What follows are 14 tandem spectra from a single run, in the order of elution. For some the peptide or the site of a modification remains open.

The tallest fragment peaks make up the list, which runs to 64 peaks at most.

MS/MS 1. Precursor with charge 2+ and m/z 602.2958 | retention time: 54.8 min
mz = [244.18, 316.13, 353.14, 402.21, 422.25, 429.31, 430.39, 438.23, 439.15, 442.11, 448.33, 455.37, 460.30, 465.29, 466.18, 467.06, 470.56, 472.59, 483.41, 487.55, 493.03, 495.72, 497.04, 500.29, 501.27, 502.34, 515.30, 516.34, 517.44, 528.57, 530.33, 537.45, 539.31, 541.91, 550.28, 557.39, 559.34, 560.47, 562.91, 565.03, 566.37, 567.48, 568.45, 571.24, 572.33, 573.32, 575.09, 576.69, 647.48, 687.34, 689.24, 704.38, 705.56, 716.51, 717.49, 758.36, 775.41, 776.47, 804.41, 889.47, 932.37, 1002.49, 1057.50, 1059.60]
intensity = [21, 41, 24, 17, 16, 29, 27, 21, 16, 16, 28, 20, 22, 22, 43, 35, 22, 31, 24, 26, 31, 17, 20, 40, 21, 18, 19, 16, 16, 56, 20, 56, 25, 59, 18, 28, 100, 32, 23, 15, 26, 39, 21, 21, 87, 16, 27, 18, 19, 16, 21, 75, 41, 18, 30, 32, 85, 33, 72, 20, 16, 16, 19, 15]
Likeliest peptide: DAELAGEEAK[+43.0058]K
Conf.: high, 85%
Modified residues: carbamylation on K10
Explained intensity: 24%
Measured neutral mass: 1202.577 Da
Order taken from the database: D1-E3, E7-K10
Explained peaks:
- 775.41: y7+
- 704.38: y6+
- 705.56: y6+ isotope
- 316.13: b3+
- 500.29: b5+
- 776.47: y7+ isotope
- 429.31: b4+
- 557.39: b6+
- 539.31: b6-H2O+
- 647.48: y5+
- 1057.50: b10+
- 687.34: y6-NH3+

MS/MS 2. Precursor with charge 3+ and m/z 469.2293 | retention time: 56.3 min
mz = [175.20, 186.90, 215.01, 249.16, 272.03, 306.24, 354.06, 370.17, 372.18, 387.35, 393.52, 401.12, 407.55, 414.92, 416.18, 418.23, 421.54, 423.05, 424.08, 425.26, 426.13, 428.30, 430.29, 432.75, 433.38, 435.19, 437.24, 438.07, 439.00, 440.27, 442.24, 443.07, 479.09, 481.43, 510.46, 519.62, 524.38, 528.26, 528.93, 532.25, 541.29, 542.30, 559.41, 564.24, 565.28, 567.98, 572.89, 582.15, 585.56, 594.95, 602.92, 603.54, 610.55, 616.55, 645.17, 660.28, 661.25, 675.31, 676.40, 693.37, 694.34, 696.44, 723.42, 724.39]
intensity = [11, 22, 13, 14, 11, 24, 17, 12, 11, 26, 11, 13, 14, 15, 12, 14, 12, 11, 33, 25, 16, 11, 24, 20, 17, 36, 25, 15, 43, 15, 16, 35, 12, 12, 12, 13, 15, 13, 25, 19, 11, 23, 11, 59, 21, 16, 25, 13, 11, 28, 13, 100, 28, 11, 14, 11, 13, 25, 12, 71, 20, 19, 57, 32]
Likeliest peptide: VTAAGAAK[+43.0058]EEEMR
Conf.: high, 90%
Modified residues: carbamylation on K8
Explained intensity: 36%
Measured neutral mass: 1404.666 Da
Order taken from the database: V1-T2, G5-A7
Explained peaks:
- 603.54: y11++
- 693.37: y5+
- 564.24: y4+
- 435.19: y3+
- 675.31: y5-H2O+
- 306.24: y2+
- 542.30: b7+
- 565.28: y4+ isotope
- 432.75: y6++
- 694.34: y5+ isotope
- 532.25: y9++
- 567.98: y10++
- 418.23: y3-NH3+
- 676.40: y5-H2O+ isotope
- 175.20: y1+
- 616.55: b12++

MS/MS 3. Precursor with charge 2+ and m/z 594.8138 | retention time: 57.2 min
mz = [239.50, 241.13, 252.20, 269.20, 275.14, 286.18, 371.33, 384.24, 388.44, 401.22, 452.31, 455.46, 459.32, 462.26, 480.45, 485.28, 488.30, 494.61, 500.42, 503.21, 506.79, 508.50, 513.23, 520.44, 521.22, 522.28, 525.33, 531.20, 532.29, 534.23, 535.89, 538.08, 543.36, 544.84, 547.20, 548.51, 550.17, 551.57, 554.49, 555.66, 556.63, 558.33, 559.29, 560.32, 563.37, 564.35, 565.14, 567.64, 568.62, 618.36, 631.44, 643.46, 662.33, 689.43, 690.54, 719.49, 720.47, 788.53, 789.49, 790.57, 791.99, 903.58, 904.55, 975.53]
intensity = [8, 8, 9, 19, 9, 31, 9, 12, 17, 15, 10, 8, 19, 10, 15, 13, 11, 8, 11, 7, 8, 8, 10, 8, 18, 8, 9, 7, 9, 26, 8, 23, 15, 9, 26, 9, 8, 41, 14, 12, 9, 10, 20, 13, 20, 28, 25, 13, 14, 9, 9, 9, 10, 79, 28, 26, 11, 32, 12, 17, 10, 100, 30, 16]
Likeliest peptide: NK[+43.0058]DVTEAIQK
Conf.: high, 85%
Modified residues: carbamylation on K2
Explained intensity: 41%
Measured neutral mass: 1187.613 Da
Order taken from the database: T5-E6, Q9-K10
Explained peaks:
- 903.58: y8+
- 689.43: y6+
- 788.53: y7+
- 286.18: b2+
- 904.55: y8+ isotope
- 690.54: y6+ isotope
- 538.08: y9++
- 459.32: y4+
- 269.20: b2-NH3+
- 388.44: y3+
- 401.22: b3+
- 384.24: b3-NH3+
- 789.49: y7+ isotope
- 500.42: b4+
- 452.31: y8++
- 275.14: y2+

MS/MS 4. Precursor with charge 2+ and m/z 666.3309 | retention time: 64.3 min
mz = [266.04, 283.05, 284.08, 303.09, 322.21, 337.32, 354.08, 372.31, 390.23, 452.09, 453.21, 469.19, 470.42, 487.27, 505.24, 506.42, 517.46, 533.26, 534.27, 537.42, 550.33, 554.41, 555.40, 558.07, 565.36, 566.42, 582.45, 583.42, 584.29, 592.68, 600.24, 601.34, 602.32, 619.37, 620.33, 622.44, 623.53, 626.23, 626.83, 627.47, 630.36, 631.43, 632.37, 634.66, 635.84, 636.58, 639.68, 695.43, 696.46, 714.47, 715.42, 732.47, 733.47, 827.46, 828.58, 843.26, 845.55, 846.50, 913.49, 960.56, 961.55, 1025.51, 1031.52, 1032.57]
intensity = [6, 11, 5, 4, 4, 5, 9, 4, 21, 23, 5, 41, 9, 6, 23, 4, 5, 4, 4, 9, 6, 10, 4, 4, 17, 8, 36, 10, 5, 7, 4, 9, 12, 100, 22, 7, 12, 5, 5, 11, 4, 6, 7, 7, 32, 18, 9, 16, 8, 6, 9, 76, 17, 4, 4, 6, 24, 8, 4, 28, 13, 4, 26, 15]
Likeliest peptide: EK[+43.0058]ADLLNDSQR
Conf.: high, 85%
Modified residues: carbamylation on K2
Explained intensity: 60%
Measured neutral mass: 1330.647 Da
Order taken from the database: E1-K2, S9-R11
Explained peaks:
- 619.37: y5+
- 732.47: y6+
- 469.19: b4-H2O+
- 582.45: b5-H2O+
- 960.56: y8+
- 1031.52: y9+
- 845.55: y7+
- 505.24: y4+
- 620.33: y5+ isotope
- 390.23: y3+
- 733.47: y6+ isotope
- 695.43: b6-H2O+
- 1032.57: y9+ isotope
- 961.55: y8+ isotope
- 583.42: b5-H2O+ isotope
- 715.42: y6-NH3+
- 601.34: y5-H2O+
- 846.50: y7+ isotope
- 714.47: y6-H2O+
- 506.42: y4+ isotope
- 827.46: b7+
- 600.24: b5+

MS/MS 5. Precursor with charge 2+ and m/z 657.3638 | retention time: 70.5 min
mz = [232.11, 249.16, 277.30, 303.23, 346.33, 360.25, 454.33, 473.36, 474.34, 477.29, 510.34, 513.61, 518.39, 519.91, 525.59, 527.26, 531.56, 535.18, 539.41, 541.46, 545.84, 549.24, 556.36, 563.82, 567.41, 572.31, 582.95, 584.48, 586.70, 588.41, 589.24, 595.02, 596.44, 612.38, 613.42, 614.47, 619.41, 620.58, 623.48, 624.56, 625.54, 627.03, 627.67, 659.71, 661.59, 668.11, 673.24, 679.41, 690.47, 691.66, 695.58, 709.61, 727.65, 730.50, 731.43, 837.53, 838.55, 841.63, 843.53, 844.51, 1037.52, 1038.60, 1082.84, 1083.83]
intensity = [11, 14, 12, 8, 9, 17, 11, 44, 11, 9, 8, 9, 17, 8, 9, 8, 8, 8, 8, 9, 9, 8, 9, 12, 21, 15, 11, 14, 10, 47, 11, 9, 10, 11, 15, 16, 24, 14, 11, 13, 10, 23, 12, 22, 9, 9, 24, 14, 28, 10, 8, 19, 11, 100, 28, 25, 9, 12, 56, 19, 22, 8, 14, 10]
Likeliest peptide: VAEK[+43.0058]LAADLQGR
Conf.: high, 85%
Close rivals: [+43.0058]-VAEKLAADLQGR (very low, 5%)
Positional isomers that this scan does not fully resolve.
Modified residues: carbamylation on K4
Explained intensity: 40%
Measured neutral mass: 1312.713 Da
Order taken from the database: V1-K4, G11-R12
Explained peaks for the leading candidate:
- 730.50: y7+
- 843.53: y8+
- 588.41: y5+
- 473.36: y4+
- 731.43: y7+ isotope
- 567.41: b5-NH3+
- 844.51: y8+ isotope
- 360.25: y3+
- 584.48: b5+
- 841.63: b8+
- 232.11: y2+
- 474.34: y4+ isotope
- 454.33: b4-NH3+
- 589.24: y5+ isotope
- 556.36: a5+

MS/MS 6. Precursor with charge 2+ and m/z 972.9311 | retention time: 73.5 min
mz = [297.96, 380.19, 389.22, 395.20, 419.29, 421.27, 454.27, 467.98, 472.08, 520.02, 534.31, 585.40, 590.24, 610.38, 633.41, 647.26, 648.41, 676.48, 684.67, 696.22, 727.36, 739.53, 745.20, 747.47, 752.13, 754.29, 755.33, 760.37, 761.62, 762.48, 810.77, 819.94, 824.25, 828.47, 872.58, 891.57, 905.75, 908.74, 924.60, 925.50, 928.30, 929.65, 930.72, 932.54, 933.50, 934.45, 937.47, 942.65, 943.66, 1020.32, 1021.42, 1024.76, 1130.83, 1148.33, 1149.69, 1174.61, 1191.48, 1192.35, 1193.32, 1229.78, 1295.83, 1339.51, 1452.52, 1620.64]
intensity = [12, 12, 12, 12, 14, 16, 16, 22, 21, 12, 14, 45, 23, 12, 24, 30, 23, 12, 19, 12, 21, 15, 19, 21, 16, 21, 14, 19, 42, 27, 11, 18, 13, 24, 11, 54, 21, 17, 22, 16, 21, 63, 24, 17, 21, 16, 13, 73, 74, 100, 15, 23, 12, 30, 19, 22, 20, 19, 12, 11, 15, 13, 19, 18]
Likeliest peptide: TYDLNFK[+43.0058]EENNDGSQK
Conf.: high, 90%
Modified residues: carbamylation on K7
Explained intensity: 21%
Measured neutral mass: 1943.848 Da
Order taken from the database: T1-D3, N5-F6, E9-N11, G13-K16
Explained peaks:
- 1020.32: y9+
- 891.57: y8+
- 590.24: b5-NH3+
- 1174.61: y10-NH3+
- 754.29: b6+
- 1191.48: y10+
- 1452.52: y12+
- 1021.42: y9+ isotope
- 534.31: y5+
- 419.29: y4+
- 380.19: b3+

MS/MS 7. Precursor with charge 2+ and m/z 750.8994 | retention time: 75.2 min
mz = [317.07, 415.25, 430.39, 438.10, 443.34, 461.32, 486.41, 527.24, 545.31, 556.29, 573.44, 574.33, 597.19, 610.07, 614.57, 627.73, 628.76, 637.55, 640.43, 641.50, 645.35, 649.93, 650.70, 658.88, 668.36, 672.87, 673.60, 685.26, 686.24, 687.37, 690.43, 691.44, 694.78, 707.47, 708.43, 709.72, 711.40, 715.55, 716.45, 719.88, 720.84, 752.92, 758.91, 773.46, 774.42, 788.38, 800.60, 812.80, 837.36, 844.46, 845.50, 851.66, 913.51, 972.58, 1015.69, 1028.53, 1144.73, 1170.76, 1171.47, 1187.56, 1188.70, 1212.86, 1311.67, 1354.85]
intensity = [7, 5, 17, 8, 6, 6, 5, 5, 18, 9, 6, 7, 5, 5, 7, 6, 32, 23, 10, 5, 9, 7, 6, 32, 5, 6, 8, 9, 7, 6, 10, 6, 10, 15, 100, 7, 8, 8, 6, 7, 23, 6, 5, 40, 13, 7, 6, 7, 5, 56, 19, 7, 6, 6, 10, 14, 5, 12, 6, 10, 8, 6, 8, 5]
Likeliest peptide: IAEGDK[+43.0058]ADIDLAVK
Conf.: low, 50%
Close rivals: [+43.0058]-IAEGDKADIDLAVK (low, 40%)
Positional isomers that this scan does not fully resolve.
Measured neutral mass: 1499.784 Da
Explained peaks for the leading candidate:
- 844.46: y8+
- 773.46: y7+
- 658.88: y12++
- 628.76: b12++
- 845.50: y8+ isotope
- 545.31: y5+
- 430.39: y4+
- 774.42: y7+ isotope
- 1170.76: y11-NH3+
- 694.78: y13++
- 1187.56: y11+
- 640.43: b6-NH3+ or y6-H2O+
- 1015.69: y9+
- 711.40: b7-NH3+
- 1188.70: y11+ isotope
- 317.07: y3+
- 486.41: b5+
- 1354.85: b13+

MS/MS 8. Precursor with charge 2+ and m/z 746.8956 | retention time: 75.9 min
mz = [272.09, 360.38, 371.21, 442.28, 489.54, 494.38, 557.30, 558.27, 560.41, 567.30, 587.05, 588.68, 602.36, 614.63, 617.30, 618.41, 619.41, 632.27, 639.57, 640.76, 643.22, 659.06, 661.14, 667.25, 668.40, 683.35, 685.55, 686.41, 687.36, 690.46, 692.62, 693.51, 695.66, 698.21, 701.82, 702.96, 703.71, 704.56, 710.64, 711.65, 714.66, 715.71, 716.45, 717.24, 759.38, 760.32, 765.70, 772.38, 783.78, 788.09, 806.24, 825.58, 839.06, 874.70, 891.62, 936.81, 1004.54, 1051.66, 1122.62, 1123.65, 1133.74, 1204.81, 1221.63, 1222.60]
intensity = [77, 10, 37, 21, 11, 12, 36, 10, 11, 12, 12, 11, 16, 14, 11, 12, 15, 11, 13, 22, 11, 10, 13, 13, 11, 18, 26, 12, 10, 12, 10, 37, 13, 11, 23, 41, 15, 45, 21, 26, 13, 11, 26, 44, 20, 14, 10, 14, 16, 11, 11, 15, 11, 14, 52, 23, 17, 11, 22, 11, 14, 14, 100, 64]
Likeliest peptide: IVM[+15.9949]ELYK[+43.0058]DAVPR
Conf.: moderate, 80%
Measured neutral mass: 1491.777 Da
Explained peaks:
- 1221.63: b10+
- 272.09: y2+
- 1222.60: b10+ isotope
- 891.62: y7+
- 371.21: y3+
- 557.30: y5+
- 1122.62: b9+
- 442.28: y4+
- 1004.54: y8+
- 602.36: b5+
- 1133.74: y9+
- 567.30: y9++
- 690.46: y11++
- 1123.65: b9+ isotope
- 1051.66: b8+
- 558.27: y5+ isotope

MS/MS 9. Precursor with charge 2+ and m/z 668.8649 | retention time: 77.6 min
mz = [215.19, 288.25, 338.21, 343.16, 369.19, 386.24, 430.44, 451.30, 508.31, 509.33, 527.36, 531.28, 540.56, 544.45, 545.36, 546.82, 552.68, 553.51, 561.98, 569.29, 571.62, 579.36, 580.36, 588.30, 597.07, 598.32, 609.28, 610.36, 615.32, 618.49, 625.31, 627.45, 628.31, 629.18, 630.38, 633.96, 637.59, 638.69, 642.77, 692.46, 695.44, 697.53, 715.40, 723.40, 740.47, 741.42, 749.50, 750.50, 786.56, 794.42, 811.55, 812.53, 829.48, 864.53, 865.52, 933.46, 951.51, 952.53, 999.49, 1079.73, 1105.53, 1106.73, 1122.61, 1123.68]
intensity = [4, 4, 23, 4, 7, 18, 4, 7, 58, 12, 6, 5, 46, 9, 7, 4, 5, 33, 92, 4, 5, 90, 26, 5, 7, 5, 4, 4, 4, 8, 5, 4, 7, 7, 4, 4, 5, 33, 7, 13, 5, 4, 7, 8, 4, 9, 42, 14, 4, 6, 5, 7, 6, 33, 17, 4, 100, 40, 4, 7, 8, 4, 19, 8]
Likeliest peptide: TLK[+43.0058]SDGIAGLYR
Conf.: high, 90%
Modified residues: carbamylation on K3
Explained intensity: 72%
Measured neutral mass: 1335.715 Da
Order taken from the database: Y11-R12
Explained peaks:
- 951.51: y9+
- 561.98: y10++
- 579.36: y5+
- 508.31: y4+
- 749.50: y7+
- 952.53: y9+ isotope
- 864.53: y8+
- 580.36: y5+ isotope
- 338.21: y2+
- 1122.61: y10+
- 386.24: b3+
- 865.52: y8+ isotope
- 750.50: y7+ isotope
- 692.46: y6+
- 509.33: y4+ isotope
- 741.42: b7-NH3+
- 618.49: y11++
- 1123.68: y10+ isotope
- 1105.53: y10-NH3+
- 451.30: y3+
- 628.31: b6-NH3+
- 369.19: b3-NH3+
- 812.53: b8-NH3+
- 829.48: b8+
- 588.30: b5+
- 811.55: b8-H2O+
- 933.46: y9-H2O+
- 215.19: b2+
- 999.49: b10+
- 627.45: b6-H2O+
- 740.47: b7-H2O+

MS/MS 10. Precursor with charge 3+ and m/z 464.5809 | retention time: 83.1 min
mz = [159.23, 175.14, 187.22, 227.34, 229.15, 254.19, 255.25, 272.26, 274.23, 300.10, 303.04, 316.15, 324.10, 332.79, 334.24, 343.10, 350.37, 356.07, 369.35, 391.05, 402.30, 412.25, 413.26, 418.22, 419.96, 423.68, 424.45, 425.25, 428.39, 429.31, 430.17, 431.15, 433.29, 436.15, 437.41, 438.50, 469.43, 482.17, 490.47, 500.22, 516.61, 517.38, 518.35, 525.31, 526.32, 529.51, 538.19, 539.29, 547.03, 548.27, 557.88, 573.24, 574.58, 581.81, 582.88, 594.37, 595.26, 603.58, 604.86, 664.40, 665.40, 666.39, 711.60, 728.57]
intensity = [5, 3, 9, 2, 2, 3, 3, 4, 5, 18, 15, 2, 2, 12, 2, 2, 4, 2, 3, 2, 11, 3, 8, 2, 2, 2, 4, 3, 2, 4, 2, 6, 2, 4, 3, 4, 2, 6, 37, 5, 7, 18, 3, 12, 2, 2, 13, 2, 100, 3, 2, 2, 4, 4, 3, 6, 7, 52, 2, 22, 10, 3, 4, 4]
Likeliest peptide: DAILSGK[+43.0058]FDQVR
Conf.: high, 85%
Modified residues: carbamylation on K7
Explained intensity: 62%
Measured neutral mass: 1390.721 Da
Order taken from the database: D1-A2, S5-G6
Explained peaks:
- 547.03: y9++
- 603.58: y10++
- 490.47: y8++
- 664.40: y5+
- 517.38: y4+
- 300.10: b3+
- 332.79: y5++
- 402.30: y3+
- 665.40: y5+ isotope
- 187.22: b2+
- 413.26: b4+
- 274.23: y2+
- 518.35: y4+ isotope
- 175.14: y1+
- 418.22: y6++

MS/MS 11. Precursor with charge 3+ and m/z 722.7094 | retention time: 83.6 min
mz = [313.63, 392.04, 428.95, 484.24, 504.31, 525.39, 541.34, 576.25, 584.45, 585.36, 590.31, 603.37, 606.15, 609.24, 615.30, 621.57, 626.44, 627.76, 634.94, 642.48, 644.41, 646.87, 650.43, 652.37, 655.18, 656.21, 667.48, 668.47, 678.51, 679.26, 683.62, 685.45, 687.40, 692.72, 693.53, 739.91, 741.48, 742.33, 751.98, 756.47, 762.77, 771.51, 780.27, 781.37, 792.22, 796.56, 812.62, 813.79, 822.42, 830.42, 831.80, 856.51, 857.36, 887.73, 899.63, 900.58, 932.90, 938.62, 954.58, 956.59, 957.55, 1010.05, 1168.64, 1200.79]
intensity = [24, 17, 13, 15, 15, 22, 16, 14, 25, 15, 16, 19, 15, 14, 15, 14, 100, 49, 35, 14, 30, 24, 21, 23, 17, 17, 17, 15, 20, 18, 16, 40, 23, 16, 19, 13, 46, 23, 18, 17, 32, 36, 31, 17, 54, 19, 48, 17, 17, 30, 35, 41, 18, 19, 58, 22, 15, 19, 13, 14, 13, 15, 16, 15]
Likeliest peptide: FAPPK[+43.0058]TPGVDDVSGEPLIQR
Conf.: high, 85%
Modified residues: carbamylation on K5
Explained intensity: 35%
Measured neutral mass: 2165.106 Da
Order taken from the database: P3-K5, G8-V9, G14-E15, P16-I18, Q19-R20
Explained peaks:
- 626.44: y5+
- 899.63: y8+
- 792.22: y15++
- 812.62: y7+
- 741.48: y14++
- 685.45: b6+
- 584.45: b5+
- 900.58: y8+ isotope
- 650.43: y18+++
- 938.62: b9+
- 392.04: b7++
- 813.79: y7+ isotope
- 667.48: b6-H2O+
- 1168.64: b11+
- 932.90: b18++
- 1010.05: y19++

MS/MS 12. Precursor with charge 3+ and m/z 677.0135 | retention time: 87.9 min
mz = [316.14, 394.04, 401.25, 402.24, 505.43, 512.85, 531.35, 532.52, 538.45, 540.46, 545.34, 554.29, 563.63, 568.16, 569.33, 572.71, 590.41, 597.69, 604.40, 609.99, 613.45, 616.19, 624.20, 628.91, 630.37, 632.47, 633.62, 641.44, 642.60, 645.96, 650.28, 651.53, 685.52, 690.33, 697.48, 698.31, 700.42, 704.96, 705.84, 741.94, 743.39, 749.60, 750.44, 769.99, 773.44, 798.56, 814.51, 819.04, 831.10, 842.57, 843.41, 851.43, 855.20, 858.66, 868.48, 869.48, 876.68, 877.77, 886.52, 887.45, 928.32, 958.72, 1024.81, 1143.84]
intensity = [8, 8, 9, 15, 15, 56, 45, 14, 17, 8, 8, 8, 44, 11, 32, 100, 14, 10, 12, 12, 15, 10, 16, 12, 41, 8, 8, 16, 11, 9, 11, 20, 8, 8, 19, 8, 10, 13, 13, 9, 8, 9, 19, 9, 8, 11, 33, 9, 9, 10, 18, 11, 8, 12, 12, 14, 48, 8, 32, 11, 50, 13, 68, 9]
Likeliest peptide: DNGTK[+43.0058]VDIPSTDLVEQVR
Conf.: low, 40%
Measured neutral mass: 2028.019 Da
Explained peaks:
- 572.71: y10++
- 928.32: b17++
- 531.35: y4+
- 630.37: y5+
- 814.51: b15++
- 886.52: b8+
- 402.24: y3+
- 869.48: b8-NH3+ or b16-H2O++
- 532.52: y4+ isotope
- 858.66: y7+
- 868.48: b8-H2O+
- 628.91: y11++
- 887.45: b8+ isotope
- 700.42: b13++
- 773.44: b7+
- 743.39: y6+

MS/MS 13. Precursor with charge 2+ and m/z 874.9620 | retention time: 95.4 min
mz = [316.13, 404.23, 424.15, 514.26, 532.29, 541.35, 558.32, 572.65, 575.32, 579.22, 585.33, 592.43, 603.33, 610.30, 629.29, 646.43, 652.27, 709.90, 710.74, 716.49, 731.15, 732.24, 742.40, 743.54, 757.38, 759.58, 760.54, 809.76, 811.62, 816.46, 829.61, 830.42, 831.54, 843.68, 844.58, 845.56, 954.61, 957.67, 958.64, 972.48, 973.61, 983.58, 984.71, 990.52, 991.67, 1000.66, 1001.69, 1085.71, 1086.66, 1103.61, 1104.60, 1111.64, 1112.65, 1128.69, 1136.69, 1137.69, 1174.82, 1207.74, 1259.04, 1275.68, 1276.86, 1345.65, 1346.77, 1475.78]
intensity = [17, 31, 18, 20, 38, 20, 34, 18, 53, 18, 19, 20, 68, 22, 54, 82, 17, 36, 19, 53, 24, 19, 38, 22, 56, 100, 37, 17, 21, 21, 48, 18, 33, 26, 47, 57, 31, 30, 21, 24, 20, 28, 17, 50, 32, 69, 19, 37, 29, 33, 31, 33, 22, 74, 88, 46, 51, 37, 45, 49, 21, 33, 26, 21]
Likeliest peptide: SSLDAFQQILAK[+43.0058]EGAK
Conf.: high, 85%
Modified residues: carbamylation on K12
Explained intensity: 39%
Measured neutral mass: 1747.909 Da
Order taken from the database: S2-D4, Q8-I9, E13-K16
Explained peaks:
- 759.58: y7+
- 646.43: y6+
- 1128.69: y10+
- 1000.66: y9+
- 603.33: b6-H2O+
- 575.32: y5+
- 990.52: b9+
- 1275.68: y11+
- 760.54: y7+ isotope
- 831.54: y15++
- 1103.61: b10+
- 1345.65: b12+
- 991.67: b9+ isotope
- 404.23: y4+
- 983.58: y9-NH3+
- 1346.77: y12+
- 972.48: b9-H2O+
- 1276.86: y11+ isotope
- 1001.69: y9+ isotope
- 984.71: y9-NH3+ isotope

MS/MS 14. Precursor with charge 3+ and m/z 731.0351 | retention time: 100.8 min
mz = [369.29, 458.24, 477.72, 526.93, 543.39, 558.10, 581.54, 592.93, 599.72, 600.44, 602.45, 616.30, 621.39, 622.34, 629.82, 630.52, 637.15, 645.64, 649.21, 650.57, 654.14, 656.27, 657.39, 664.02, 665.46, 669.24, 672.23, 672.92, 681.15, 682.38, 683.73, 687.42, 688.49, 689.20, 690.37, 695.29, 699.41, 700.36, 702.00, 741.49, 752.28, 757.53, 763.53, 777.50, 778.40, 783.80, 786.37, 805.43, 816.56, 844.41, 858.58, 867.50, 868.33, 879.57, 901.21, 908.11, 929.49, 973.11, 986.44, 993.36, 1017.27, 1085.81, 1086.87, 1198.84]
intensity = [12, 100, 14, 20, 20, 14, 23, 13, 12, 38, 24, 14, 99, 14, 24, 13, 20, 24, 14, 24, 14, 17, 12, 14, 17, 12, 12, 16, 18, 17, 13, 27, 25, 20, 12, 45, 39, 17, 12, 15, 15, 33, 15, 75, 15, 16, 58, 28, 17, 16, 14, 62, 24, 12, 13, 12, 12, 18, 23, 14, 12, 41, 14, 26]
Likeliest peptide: ASN[+0.9840]GATDVVIGVIDTGVYPEGR
Conf.: moderate, 80%
Measured neutral mass: 2190.083 Da
Explained peaks:
- 458.24: y4+
- 621.39: y5+
- 777.50: y7+
- 867.50: b18++
- 786.37: b17++
- 1085.81: b12+
- 1198.84: b13+
- 986.44: b11+
- 543.39: b12++
- 816.56: b9+
- 778.40: y7+ isotope
- 622.34: y5+ isotope
- 993.36: y9+
- 1086.87: b12+ isotope
- 1017.27: y20++
- 929.49: b10+

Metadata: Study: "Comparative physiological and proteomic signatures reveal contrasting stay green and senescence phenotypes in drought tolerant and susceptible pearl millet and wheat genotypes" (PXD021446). The study's record names Triticum aestivum and [Pennisetum] glaucum subsp. monodii. SDS/phenol protein extraction, SDS-PAGE pre-fractionation, in-gel trypsin digestion; 1 µg peptides on EASY-Spray C18 50 cm column, 90 min gradient, nESI-MS/MS on LTQ Orbitrap Elite, top-20 CID data-dependent acquisition; NSAF label-free quantification. Sample details: extract: total protein, SDS-PAGE pre-fractionated, in-gel tryptic digest. Proteins were subjected to digestion with trypsin. Run on LTQ Orbitrap Elite, fragmented with CID. MS2 resolution: low (0.5 m/z tolerance).